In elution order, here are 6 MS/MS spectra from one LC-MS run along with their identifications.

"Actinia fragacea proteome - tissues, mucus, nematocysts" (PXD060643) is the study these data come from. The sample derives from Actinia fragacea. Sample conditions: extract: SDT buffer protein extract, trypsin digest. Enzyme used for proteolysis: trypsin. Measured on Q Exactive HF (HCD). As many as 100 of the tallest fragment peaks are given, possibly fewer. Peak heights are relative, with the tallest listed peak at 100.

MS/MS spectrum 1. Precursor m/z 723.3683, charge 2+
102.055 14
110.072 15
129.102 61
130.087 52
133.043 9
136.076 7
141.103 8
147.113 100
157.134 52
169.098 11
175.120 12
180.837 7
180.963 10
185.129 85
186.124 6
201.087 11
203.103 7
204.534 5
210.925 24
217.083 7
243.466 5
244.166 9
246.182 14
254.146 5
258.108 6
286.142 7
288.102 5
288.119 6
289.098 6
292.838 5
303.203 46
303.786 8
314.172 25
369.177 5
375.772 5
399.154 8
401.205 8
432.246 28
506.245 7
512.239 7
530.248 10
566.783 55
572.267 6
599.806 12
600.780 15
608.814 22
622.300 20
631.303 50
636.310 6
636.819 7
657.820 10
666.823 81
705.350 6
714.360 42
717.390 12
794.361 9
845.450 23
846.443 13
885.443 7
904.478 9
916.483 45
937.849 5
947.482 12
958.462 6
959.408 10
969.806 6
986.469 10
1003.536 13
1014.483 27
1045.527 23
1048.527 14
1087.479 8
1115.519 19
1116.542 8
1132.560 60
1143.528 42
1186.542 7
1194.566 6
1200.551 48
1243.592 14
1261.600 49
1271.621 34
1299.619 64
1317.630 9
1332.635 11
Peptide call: LAESEAQREEGVK [99%]
PTMs: none
Formula: C59H100N18O24
Monoisotopic mass: 1444.7158 Da
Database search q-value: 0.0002
Annotated peaks: 147.113 y1; 185.129 b2; 666.823 y12++; 1299.619 b12; 129.102 y1-H2O; 1132.560 y10; 566.783 y10++; 157.134 a2; 130.087 y1-NH3; 631.303 y11++; 1261.600 y11; 1200.551 b11; 303.203 y3; 916.483 y8; 1143.528 b10; 714.360 precursor-H2O++; 1271.621 a12; 432.246 y4; 1014.483 b9; 314.172 b3; 845.450 y7; 1045.527 y9; 622.300 y11-H2O++; 600.780 b11++; 246.182 y2; 1243.592 y11-H2O; 102.055 imm E; 717.390 y6; 1332.635 y12; 201.087 int(AE); 657.820 y12-H2O++; 530.248 b5; 401.205 b4; 512.239 b5-H2O; 885.443 b8; 217.083 int(ES); 286.142 int(EGV); 572.267 b10++; 288.119 int(AES)

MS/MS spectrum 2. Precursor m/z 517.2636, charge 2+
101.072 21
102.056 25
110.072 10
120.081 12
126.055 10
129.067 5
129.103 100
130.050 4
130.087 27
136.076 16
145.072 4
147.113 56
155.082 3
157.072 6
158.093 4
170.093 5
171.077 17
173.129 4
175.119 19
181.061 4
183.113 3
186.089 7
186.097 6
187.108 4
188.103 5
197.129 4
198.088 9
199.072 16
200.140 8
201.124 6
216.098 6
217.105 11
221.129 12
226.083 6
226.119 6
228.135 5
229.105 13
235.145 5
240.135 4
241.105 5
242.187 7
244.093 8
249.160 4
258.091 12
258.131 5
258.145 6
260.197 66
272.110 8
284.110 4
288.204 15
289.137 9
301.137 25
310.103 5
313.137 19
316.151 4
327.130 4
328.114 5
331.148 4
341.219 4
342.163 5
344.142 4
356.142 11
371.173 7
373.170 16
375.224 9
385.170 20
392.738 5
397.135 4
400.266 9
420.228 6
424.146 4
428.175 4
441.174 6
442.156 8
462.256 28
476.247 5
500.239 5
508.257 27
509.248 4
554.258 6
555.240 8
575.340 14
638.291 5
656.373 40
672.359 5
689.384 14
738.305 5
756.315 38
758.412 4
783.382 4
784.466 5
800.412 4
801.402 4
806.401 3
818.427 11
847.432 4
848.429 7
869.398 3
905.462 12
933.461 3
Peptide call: QSENLSDIK [99%]
PTMs: none
Formula: C42H72N12O18
Monoisotopic mass: 1032.5088 Da
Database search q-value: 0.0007
Annotated peaks: 129.103 y1-H2O; 260.197 y2; 147.113 y1; 756.315 b7-H2O; 462.256 y4; 508.257 precursor-H2O++; 130.087 y1-NH3; 102.056 imm E; 101.072 a1; 199.072 b2-NH3; 575.340 y5; 689.384 y6; 905.462 y8; 818.427 y7; 375.224 y3; 198.088 b2-H2O; 442.156 b4-NH3; 555.240 b5-NH3; 242.187 y2-H2O; 441.174 b4-H2O; 216.098 b2; 554.258 b5-H2O; 672.359 y6-NH3; 328.114 b3-NH3; 188.103 a2; 316.151 int(LSD); 327.130 b3-H2O; 801.402 y7-NH3; 800.412 y7-H2O; 869.398 b8-H2O

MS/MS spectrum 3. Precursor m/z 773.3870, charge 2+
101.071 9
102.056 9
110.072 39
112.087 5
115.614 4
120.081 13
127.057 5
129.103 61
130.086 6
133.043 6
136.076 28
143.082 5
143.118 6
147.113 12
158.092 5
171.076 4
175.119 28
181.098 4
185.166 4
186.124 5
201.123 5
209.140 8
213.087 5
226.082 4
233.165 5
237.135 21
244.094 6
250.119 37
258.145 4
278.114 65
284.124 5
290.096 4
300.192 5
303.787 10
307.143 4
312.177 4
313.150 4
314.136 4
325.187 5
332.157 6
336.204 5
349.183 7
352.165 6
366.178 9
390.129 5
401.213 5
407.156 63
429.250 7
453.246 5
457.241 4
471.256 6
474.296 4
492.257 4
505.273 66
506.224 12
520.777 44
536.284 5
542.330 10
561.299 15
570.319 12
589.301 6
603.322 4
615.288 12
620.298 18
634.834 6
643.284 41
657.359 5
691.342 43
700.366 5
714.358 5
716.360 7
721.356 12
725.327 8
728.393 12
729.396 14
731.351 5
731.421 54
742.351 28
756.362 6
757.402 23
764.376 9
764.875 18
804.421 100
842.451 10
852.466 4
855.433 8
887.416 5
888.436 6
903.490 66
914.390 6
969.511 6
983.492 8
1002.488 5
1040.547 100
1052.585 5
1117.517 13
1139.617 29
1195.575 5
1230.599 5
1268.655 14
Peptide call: NYEVHVLADGVSSR [99%]
PTMs: none
Formula: C66H104N20O23
Monoisotopic mass: 1544.7583 Da
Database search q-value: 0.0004
Annotated peaks: 804.421 y8; 1040.547 y10; 505.273 y5; 903.490 y9; 278.114 b2; 407.156 b3; 520.777 y10++; 691.342 y7; 643.284 b5; 110.072 imm H; 250.119 a2; 1139.617 y11; 136.076 imm Y; 175.119 y1; 742.351 b6; 237.135 int(VH); 620.298 y6; 764.875 precursor-NH3++; 1268.655 y12; 506.224 b4; 615.288 a5; 102.056 imm E; 764.376 precursor-H2O++; 366.178 int(EVH); 209.140 int(VH-CO); 725.327 b6-NH3; 855.433 b7; 349.183 y3; 716.360 y13++; 332.157 y3-NH3; 244.094 int(ADG); 634.834 y12++; 390.129 b3-NH3; 112.087 imm R-NH3; 336.204 int(VHV); 714.358 a6; 158.092 y1-NH3

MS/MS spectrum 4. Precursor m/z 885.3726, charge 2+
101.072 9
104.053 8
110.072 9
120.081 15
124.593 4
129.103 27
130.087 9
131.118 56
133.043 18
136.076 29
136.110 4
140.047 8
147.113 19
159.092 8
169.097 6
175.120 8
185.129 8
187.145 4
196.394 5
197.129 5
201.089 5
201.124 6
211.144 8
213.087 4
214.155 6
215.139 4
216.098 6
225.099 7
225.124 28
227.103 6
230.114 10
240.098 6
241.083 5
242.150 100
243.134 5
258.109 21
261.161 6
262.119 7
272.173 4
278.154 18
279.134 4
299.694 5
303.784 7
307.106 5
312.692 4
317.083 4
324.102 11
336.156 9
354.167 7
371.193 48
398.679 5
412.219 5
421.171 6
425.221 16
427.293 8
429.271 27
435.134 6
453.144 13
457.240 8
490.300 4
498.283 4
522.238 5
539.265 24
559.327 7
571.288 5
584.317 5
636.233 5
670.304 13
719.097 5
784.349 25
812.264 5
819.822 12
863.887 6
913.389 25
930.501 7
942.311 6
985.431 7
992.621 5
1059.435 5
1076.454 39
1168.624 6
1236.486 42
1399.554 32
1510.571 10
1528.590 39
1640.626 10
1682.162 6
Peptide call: IQEYC[Carbamidomethyl]YENMNFMK [99%]
PTMs: carbamidomethylation on C5
Formula: C77H112N18O24S3
Monoisotopic mass: 1768.7259 Da
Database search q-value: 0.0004
Annotated peaks: 242.150 b2; 371.193 b3; 1236.486 y9; 1076.454 y8; 1528.590 y11; 1399.554 y10; 136.076 imm Y; 225.124 b2-NH3; 129.103 y1-H2O; 913.389 y7; 784.349 y6; 539.265 y4; 258.109 int(QE); 147.113 y1; 133.043 imm C(cam); 278.154 y2; 425.221 y3; 120.081 imm F; 670.304 y5; 453.144 int(EYC[Carbamidomethyl]); 819.822 y12-H2O++; 324.102 int(YC[Carbamidomethyl]); 1510.571 y11-H2O; 230.114 int(QE-CO); 130.087 y1-NH3; 101.072 imm Q; 104.053 imm M; 354.167 b3-NH3; 262.119 int(NF); 240.098 int(QE-H2O); 421.171 int(QEY); 214.155 a2; 435.134 int(EYC[Carbamidomethyl]-H2O); 522.238 y4-NH3; 1059.435 y8-NH3

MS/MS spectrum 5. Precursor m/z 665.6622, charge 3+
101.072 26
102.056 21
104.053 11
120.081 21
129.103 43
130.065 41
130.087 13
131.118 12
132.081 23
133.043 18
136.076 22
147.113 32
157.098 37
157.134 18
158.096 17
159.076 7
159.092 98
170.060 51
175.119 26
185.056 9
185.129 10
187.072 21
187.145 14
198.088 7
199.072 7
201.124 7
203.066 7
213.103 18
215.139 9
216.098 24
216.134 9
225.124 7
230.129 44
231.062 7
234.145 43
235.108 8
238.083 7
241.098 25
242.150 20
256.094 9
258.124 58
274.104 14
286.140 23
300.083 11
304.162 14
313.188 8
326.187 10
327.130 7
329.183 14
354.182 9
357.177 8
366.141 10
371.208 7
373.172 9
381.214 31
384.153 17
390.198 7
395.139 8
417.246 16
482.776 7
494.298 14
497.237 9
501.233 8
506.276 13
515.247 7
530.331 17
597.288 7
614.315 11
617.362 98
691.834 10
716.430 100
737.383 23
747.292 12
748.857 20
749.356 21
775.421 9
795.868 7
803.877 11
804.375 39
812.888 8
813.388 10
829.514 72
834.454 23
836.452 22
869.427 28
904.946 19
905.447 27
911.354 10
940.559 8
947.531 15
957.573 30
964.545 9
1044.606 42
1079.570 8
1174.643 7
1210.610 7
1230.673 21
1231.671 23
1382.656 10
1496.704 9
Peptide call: WALQNGDMDKVNELFSK [99%]
PTMs: none
Formula: C88H135N23O28S
Monoisotopic mass: 1993.9568 Da
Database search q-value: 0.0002
Annotated peaks: 159.092 imm W; 258.124 b2; 230.129 a2; 129.103 y1-H2O; 234.145 y2; 804.375 y14-NH3++; 147.113 y1; 381.214 y3; 869.427 y15++; 905.447 y16++ isotope; 101.072 imm Q; 737.383 y6; 836.452 y7; 120.081 imm F; 102.056 imm E; 749.356 y13++ isotope; 748.857 y13++; 904.946 y16++; 494.298 y4; 130.087 y1-NH3; 104.053 imm M; 803.877 y14-H2O++; 813.388 y14++ isotope; 1382.656 y12; 691.834 y12++; 964.545 y8; 1496.704 y13; 216.134 y2-H2O; 812.888 y14++; 1079.570 y9; 313.188 int(ALQ); 357.177 int(NEL); 482.776 y8++; 1210.610 y10; 371.208 b3

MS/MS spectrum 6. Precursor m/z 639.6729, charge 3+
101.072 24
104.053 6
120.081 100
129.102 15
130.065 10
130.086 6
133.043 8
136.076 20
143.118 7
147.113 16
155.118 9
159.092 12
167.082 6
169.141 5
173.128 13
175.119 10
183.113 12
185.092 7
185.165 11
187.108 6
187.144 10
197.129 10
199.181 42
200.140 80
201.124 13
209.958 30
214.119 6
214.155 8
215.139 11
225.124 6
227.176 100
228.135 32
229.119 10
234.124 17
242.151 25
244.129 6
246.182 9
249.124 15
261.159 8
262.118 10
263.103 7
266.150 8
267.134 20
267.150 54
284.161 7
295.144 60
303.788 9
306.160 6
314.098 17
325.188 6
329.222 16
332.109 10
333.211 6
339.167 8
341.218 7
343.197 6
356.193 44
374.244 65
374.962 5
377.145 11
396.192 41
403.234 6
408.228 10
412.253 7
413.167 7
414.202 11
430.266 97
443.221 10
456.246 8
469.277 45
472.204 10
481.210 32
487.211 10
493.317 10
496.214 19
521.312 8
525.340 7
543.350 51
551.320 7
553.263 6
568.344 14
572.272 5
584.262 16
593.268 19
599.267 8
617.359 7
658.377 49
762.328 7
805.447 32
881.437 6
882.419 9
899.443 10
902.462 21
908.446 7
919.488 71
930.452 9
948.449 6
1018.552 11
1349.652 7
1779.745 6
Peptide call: NIQLVDDTVNFDLPSVK [99%]
PTMs: none
Formula: C85H137N21O29
Monoisotopic mass: 1915.9891 Da
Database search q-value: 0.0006
Annotated peaks: 120.081 imm F; 430.266 y4; 200.140 a2; 919.488 y8; 543.350 y5; 658.377 y6; 469.277 b4; 356.193 b3; 805.447 y7; 228.135 b2; 242.151 int(IQ); 101.072 imm Q; 902.462 y8-NH3; 234.124 int(NF-CO); 314.098 int(DDT-H2O); 147.113 y1; 129.102 y1-H2O; 568.344 b5; 201.124 int(TV); 173.128 int(TV-CO); 183.113 int(TV-H2O); 377.145 int(NFD); 1018.552 y9; 332.109 int(DDT); 262.118 int(NF); 229.119 int(DL); 899.443 b8; 882.419 b8-NH3; 246.182 y2; 456.246 int(QLVD); 214.155 int(IQ-CO); 266.150 int(PSV-H2O); 339.167 b3-NH3; 412.253 y4-H2O; 263.103 int(FD); 525.340 y5-H2O; 185.092 int(PS); 551.320 b5-NH3; 284.161 int(PSV); 1349.652 y12; 341.218 int(QLV); 187.108 int(SV); 130.086 y1-NH3; 881.437 b8-H2O; 214.119 int(VN); 333.211 y3; 167.082 int(PS-H2O)